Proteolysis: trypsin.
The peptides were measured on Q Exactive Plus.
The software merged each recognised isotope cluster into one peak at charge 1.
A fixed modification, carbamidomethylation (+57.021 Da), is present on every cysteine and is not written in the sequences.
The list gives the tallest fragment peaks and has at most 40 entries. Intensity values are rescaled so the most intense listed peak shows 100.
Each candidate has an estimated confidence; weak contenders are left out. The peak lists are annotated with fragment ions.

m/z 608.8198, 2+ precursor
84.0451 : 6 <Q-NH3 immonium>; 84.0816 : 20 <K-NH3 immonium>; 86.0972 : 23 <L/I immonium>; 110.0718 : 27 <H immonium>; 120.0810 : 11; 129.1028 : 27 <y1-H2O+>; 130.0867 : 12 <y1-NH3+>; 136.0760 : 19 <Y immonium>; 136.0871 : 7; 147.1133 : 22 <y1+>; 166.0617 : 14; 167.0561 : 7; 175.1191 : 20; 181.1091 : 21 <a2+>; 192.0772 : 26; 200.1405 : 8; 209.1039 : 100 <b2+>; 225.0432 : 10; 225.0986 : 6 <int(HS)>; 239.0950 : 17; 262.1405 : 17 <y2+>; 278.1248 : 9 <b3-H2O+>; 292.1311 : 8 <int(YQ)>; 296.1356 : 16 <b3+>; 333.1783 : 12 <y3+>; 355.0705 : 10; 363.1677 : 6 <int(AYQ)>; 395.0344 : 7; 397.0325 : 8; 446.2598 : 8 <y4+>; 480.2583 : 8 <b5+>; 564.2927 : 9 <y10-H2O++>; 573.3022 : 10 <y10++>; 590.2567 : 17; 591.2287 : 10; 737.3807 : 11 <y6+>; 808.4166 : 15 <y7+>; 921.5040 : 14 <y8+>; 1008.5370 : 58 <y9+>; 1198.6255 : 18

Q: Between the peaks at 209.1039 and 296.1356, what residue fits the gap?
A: Taking the difference yields 87.0317, in agreement with serine (S), residue mass 87.0320.

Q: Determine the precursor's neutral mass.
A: 1215.625 Da, from (m/z − 1.00728) × 2.

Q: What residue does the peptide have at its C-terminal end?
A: K, lysine.

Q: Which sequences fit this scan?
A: {"AHSLAYQLADK": "confident"}

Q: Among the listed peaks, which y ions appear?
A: y1, y2, y3, y4, y6, y7, y8, y9 and y10.